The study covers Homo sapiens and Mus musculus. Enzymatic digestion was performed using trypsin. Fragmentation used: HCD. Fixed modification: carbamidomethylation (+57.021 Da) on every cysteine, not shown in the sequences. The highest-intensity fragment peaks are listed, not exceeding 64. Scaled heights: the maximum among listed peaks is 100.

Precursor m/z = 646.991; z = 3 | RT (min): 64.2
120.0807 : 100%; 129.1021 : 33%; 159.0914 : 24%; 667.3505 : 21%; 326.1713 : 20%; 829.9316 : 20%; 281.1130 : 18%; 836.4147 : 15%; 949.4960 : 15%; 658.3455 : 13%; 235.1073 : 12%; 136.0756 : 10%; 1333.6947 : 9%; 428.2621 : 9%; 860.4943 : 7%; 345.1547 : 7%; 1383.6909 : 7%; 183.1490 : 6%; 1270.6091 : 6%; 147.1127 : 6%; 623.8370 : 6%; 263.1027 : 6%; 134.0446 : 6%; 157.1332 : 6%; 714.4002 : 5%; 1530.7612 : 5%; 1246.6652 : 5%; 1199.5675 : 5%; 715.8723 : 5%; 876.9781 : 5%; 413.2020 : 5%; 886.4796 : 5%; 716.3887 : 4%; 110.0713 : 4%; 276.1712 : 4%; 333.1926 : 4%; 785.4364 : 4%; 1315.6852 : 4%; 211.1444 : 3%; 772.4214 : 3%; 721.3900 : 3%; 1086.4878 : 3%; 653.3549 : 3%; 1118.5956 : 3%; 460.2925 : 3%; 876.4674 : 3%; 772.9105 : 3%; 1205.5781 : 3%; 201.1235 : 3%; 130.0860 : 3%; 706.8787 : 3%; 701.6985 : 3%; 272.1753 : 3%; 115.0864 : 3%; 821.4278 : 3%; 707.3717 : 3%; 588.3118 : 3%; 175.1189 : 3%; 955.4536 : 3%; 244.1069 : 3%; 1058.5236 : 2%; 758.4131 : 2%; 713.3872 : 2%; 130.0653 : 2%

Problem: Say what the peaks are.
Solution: y1+ +D 134.0446, y2+ +F 281.1130, b2+ +KF 276.1712, b4+ +LA 460.2925, b9+ 1118.5956, b10++ +G 588.3118, b11+ +A 1246.6652, b11++ 623.8370, b12+ +S 1333.6947, b12++ 667.3505, b13++ +P 715.8723, b14++ +L 772.4214, b15++ +D 829.9316, y2-H2O+ 263.1027, b12-H2O+ 1315.6852, b12-H2O++ 658.3455, b13-H2O++ 706.8787, b15-NH3++ 821.4278, PL-CO internal 183.1490, PL internal 211.1444, PLD internal 326.1713, SPLD internal 413.2020, Imm-F 120.0807

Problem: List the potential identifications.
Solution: KFLALMREEGASPLDFD
Certainty: 99%

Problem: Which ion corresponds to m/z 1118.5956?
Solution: The peak at m/z 1118.5956 is assigned to b9+, which represents the first 9 residues (KFLALMREE), charge 1+.